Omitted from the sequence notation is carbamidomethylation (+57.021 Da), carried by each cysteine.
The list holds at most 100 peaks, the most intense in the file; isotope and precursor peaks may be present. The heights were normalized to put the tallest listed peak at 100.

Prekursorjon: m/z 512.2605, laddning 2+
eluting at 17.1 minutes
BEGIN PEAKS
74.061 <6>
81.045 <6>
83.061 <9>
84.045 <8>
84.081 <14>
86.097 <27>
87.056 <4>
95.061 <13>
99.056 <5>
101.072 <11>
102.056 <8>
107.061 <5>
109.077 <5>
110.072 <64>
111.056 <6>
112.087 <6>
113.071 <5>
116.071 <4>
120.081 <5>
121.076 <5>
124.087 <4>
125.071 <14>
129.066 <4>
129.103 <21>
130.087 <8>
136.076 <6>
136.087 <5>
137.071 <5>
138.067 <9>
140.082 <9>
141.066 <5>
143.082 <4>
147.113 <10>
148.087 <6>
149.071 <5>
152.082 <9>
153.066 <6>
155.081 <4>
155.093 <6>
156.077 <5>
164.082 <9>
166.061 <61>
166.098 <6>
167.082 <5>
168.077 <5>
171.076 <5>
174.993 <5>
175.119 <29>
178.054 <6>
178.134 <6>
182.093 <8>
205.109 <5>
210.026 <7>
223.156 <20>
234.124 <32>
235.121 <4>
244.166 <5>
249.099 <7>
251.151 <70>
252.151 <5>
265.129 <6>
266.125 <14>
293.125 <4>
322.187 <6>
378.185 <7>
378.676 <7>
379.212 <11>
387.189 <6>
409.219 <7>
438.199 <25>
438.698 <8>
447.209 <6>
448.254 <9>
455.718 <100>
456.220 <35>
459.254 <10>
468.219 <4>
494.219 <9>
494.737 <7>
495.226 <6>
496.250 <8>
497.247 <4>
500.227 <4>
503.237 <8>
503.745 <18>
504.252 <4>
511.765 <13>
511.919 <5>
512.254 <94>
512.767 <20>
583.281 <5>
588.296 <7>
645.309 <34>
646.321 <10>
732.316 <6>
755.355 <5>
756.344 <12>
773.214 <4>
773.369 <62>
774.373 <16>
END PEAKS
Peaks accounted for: 84.045 [immonium E-H2O]; 86.097 [immonium L/I]; 101.072 [immonium Q]; 102.056 [immonium E]; 110.072 [immonium H]; 112.087 [immonium R-NH3]; 120.081 [immonium F]; 175.119 [y1]; 223.156 [a2]; 251.151 [b2]; 252.151 [b2 iso1]; 266.125 [internal HQ]; 322.187 [y2]; 378.185 [y6-H2O++]; 378.676 [y6-NH3++]; 379.212 [b3]; 387.189 [y6++]; 447.209 [y7-NH3++]; 455.718 [y7++]; 456.220 [y7++ iso1]; 503.745 [prec-NH3++]; 588.296 [y4]; 645.309 [y5]; 755.355 [y6-H2O]; 756.344 [y6-NH3]; 773.369 [y6]; 774.373 [y6 iso1]
Putative IDs:
- IHQGEHFR - high
Mods: none; Monoisotopic mass: 1022.5046 Da; Precursor mass error: +1.8 ppm; Explained intensity: 46%; Bonds covered: 6 of 7; Protein: Ubiquitin carboxyl-terminal hydrolase 7 (Usp7, Q6A4J8); Protein's organism: Mus musculus; Residues the ladder does not order: E5-H6

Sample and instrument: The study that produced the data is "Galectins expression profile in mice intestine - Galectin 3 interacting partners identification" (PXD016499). Sample source (organism): Mus musculus. The proteins had been digested by trypsin. Peptide fragmentation: HCD.